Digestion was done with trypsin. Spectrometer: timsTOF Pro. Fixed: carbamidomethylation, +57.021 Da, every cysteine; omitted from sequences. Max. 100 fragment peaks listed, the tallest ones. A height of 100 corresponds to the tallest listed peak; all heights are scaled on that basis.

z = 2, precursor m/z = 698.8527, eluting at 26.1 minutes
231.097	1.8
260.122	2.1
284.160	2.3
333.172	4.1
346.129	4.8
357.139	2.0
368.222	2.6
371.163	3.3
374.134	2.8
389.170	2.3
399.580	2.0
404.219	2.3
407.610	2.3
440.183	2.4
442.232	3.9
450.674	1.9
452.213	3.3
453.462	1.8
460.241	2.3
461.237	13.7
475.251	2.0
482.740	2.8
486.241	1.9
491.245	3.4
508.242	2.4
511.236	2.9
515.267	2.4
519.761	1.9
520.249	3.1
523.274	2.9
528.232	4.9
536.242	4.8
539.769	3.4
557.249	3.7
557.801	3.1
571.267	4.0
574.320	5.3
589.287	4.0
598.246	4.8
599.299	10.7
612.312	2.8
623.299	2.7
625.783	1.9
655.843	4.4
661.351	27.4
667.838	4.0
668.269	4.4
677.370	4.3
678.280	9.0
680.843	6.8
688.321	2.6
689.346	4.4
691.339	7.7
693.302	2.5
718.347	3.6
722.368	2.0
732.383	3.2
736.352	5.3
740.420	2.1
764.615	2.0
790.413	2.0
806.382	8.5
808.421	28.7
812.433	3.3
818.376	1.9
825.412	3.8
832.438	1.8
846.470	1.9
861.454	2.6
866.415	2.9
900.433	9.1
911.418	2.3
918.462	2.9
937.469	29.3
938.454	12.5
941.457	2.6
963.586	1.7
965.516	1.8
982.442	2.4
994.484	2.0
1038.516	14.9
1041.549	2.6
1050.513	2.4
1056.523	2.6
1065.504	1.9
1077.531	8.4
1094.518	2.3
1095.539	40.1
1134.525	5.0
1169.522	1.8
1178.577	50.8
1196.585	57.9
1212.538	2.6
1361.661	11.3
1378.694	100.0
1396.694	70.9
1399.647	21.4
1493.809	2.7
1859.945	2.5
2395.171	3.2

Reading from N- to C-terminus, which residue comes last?
K (lysine).

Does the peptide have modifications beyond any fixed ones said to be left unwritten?
None to report.

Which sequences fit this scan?
1. SLTGTEFSIGAADK [0.99]

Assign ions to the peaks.
* 1396.694 = parent
* 1196.585 = y12
* 1178.577 = y12-H2O
* 1095.539 = y11
* 937.469 = y9
* 808.421 = y8
* 661.351 = y7
* 1038.516 = y10
* 461.237 = y5
* 1077.531 = y11-H2O
* 574.320 = y6
* 736.352 = b7
* 333.172 = y3
* 571.267 = b6-H2O
* 589.287 = b6
* 442.232 = b5-H2O
* 718.347 = b7-H2O
* 918.462 = b9-H2O
* 284.160 = b3-H2O
* 389.170 = int(TGTE)
* 460.241 = b5
* 404.219 = y4
* 790.413 = y8-H2O
* 519.761 = y10++
* 231.097 = int(TE)

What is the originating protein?
arginine--tRNA ligase (AM587_10016603, A0A0W8CVB7), residues 21 to 34 (shared; other genes: 4).

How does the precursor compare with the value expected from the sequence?
+1.9 ppm, based on a calculated m/z of 698.8514.